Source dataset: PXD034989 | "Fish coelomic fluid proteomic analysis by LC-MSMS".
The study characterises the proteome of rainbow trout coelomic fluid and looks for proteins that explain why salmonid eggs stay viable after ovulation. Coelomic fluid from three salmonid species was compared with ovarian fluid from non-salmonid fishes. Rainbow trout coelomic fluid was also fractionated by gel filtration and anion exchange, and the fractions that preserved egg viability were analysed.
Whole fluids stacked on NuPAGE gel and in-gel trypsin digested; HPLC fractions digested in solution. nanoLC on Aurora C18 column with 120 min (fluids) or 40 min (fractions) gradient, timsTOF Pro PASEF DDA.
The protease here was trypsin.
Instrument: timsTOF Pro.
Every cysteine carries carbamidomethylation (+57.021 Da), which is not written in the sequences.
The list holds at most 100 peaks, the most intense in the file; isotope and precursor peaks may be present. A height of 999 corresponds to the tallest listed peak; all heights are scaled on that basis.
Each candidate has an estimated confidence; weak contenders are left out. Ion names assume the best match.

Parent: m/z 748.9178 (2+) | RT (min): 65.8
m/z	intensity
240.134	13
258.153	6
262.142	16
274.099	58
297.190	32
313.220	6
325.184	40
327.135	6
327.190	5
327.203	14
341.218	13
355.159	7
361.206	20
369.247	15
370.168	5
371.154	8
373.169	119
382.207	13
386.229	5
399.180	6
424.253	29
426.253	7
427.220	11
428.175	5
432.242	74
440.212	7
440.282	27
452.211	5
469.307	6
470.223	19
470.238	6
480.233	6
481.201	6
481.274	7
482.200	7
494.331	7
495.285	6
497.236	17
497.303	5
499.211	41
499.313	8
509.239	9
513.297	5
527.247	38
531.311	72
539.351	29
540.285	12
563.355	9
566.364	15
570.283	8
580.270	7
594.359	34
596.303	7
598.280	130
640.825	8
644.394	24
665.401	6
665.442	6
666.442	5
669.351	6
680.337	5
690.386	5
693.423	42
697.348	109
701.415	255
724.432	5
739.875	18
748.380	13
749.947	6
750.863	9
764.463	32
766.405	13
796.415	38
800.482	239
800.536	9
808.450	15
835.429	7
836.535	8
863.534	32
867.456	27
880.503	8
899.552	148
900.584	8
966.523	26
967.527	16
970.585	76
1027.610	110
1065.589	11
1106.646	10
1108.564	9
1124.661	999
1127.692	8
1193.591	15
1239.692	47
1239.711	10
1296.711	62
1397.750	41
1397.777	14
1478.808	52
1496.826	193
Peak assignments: 262.142 y2 | 361.206 y3 | 432.242 y4 | 531.311 y5 | 644.394 y6 | 701.415 y7 | 800.482 y8 | 899.552 y9 | 970.585 y10 | 1027.610 y11 | 1124.661 y12 | 1239.692 y13 | 1296.711 y14 | 1397.750 y15 | 373.169 b4 | 470.223 b5 | 527.247 b6 | 598.280 b7 | 697.348 b8 | 796.415 b9 | 966.523 b11 | 1065.589 b12 | 513.297 y5-H2O | 1106.646 y12-H2O | 240.134 b3-H2O | 355.159 b4-H2O | 452.211 b5-H2O | 580.270 b7-H2O | 835.429 b10-H2O | 570.283 a7 | 669.351 a8 | 1496.826 parent | 274.099 int. TGD | 325.184 int. PGAV | 327.203 int. GAVV | 341.218 int. GLVA | 369.247 int. VVGL | 371.154 int. TGDP | 424.253 int. PGAVV | 481.274 int. PGAVVG | 967.527 b11 13C
Peptide matches:
#1 VTGDPGAVVGLVAVDK - 99%
Modified residues: none; Calculated monoisotopic mass: 1495.8246 Da; Intensity explained: 81%; Bond coverage: 14 of 15; Neutral mass: 1495.821 Da; Residues whose order the peaks leave open: D15-K16